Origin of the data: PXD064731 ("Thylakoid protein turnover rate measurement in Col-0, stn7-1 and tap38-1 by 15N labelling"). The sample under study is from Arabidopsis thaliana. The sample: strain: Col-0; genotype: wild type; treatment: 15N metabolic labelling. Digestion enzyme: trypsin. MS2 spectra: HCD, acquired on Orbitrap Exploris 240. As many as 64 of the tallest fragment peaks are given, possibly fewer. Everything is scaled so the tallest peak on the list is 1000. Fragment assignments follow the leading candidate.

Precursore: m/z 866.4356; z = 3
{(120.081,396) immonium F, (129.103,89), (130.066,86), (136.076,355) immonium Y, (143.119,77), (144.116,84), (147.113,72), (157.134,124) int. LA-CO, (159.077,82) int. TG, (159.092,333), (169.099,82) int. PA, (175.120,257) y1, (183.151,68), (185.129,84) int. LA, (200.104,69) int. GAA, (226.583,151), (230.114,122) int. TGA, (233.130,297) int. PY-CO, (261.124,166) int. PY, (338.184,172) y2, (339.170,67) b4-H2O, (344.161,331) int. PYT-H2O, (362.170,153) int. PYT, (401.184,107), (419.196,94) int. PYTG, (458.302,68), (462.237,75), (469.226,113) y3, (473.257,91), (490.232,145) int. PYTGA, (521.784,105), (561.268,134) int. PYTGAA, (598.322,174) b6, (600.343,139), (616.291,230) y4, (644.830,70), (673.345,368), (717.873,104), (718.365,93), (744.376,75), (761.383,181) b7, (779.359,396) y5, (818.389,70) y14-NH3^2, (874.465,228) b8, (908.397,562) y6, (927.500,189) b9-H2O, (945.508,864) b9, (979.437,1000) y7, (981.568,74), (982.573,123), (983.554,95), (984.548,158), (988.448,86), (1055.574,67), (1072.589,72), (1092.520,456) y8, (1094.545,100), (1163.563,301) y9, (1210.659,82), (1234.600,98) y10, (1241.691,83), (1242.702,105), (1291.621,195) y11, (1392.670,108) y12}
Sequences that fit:
1) SPATLQYLAPYTGAALAEYFMYR (very high, 98%)
Modifications: none
Formula: C122H177N27O34S
Calculated mass: 2596.2672 Da
Matched intensity: 72%
Bonds covered: 16 of 22
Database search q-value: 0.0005
Protein: ATP synthase subunit alpha, chloroplastic (atpA, P56757)
Residues: 231-253
Protein's organism: Arabidopsis thaliana
Neutral mass: 2596.285 Da
Cleavage: one end was not made by the enzyme
Stretches of unproven order: S1-Q6, P10-Y11